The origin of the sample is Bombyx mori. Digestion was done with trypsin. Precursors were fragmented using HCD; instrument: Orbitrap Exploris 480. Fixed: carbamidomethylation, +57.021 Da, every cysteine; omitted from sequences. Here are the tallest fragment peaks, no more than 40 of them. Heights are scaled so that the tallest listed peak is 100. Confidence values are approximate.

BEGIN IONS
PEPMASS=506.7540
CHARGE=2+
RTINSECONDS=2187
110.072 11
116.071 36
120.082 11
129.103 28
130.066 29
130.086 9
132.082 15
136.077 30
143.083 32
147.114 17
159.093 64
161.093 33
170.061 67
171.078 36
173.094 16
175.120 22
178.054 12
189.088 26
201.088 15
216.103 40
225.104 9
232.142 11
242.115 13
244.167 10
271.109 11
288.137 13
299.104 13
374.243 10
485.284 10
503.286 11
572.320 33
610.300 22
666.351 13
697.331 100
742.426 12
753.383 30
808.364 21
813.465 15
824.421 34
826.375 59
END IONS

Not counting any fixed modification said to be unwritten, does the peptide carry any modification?
No, none.

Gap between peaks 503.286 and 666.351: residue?
For a gap of 163.065, the match is tyrosine (Y), with residue mass 163.063.

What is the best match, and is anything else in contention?
STASYENIK
Est. probability: 0.99

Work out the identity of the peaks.
129.103 = y1-H2O, 130.086 = y1-NH3, 136.077 = immonium Y, 147.114 = y1, 161.093 = a2, 171.078 = b2-H2O, 189.088 = b2, 242.115 = b3-H2O, 374.243 = y3, 503.286 = y4, 666.351 = y5, 753.383 = y6, 824.421 = y7

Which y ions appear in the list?
y1, y3, y4, y5, y6 and y7.

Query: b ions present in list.
b2.